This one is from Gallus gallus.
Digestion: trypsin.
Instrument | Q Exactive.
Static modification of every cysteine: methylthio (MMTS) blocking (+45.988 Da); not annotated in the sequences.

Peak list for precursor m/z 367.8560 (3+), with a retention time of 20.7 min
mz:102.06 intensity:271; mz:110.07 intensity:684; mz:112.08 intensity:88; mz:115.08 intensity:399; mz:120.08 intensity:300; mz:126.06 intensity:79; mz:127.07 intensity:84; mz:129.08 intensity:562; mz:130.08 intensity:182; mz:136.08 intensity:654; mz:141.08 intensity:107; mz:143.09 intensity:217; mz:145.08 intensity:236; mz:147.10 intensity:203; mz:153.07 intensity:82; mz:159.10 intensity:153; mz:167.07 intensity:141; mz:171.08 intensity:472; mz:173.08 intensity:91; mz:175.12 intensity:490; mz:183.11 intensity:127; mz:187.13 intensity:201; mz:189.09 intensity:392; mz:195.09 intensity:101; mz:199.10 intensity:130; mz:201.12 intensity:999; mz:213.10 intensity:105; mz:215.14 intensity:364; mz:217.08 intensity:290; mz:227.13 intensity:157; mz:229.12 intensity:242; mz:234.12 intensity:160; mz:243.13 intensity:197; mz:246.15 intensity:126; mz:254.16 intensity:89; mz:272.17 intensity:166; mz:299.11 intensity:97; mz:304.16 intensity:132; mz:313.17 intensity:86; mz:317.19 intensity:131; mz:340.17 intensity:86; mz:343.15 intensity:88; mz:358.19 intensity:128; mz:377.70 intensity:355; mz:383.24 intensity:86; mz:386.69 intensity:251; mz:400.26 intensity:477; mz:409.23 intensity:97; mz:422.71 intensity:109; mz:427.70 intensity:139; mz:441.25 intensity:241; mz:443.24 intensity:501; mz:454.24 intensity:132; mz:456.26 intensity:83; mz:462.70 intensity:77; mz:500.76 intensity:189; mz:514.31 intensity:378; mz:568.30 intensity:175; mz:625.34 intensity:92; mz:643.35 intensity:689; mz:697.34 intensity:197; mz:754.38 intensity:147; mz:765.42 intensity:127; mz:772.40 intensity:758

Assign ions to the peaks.
| m/z | ion |
|---|---|
| 102.06 | imm. E |
| 189.09 | a2 |
| 217.08 | b2 |
| 313.17 | y5-H2O²⁺ |
| 377.70 | y6-H2O²⁺ |
| 383.24 | y3-NH3 |
| 400.26 | y3 |
| 443.24 | y7²⁺ |
| 500.76 | y8²⁺ |
| 514.31 | y4 |
| 625.34 | y5-H2O |
| 643.35 | y5 |
| 754.38 | y6-H2O |
| 772.40 | y6 |

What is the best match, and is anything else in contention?
TDLEENPRK (near certain)

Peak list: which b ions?
b2.

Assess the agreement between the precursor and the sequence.
Since the calculated m/z is 367.8560, the error works out to 0.0 ppm.